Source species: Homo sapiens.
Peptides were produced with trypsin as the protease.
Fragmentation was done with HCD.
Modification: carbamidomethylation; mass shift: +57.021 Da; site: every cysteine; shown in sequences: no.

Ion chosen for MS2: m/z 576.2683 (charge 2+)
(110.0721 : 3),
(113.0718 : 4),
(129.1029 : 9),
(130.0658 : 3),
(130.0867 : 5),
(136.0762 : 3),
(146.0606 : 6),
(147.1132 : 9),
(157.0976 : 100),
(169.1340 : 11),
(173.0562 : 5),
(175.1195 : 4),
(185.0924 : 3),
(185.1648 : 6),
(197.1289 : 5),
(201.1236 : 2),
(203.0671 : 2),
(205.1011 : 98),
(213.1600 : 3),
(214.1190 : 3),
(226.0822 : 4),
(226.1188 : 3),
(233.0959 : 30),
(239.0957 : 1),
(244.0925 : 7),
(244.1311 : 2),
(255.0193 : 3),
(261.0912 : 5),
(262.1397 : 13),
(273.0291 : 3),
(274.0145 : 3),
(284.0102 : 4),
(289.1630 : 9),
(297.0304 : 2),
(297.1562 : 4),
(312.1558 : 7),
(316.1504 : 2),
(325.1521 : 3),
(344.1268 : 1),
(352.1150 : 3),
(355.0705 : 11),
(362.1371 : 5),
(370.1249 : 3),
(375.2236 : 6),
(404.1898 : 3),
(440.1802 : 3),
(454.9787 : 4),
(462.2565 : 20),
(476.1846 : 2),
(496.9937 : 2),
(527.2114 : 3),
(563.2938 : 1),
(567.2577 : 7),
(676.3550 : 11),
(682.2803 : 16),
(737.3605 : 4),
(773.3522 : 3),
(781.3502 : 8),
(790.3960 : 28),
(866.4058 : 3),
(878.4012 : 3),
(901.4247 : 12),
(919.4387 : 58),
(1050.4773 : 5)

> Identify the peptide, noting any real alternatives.
1. TMENVDSLDK (99%)

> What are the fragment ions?
147.11 y1 +K, 262.14 y2 +D, 375.22 y3 +L, 462.26 y4 +S, 676.36 y6 +VD, 790.40 y7 +N, 919.44 y8 +E, 1050.48 y9 +M, 233.10 b2 +TM, 362.14 b3 +E, 476.18 b4 +N, 129.10 y1-H2O, 130.09 y1-NH3, 244.13 y2-H2O, 901.42 y8-H2O, 344.13 b3-H2O, 205.10 a2, 567.26 parent-H2O++, 201.12 int(SL), 203.07 int(DS), 214.12 int(NV), 226.08 int(EN-H2O), 244.09 int(EN), 261.09 int(ME), 316.15 int(DSL)

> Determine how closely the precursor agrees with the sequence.
Calculation gives m/z 576.2661, hence an error of +3.9 ppm.

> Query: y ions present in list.
y1, y2, y3, y4, y6, y7, y8 and y9.

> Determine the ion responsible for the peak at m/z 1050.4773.
At m/z 1050.4773: y9, corresponding to the last 9 residues (MENVDSLDK), charge 1+.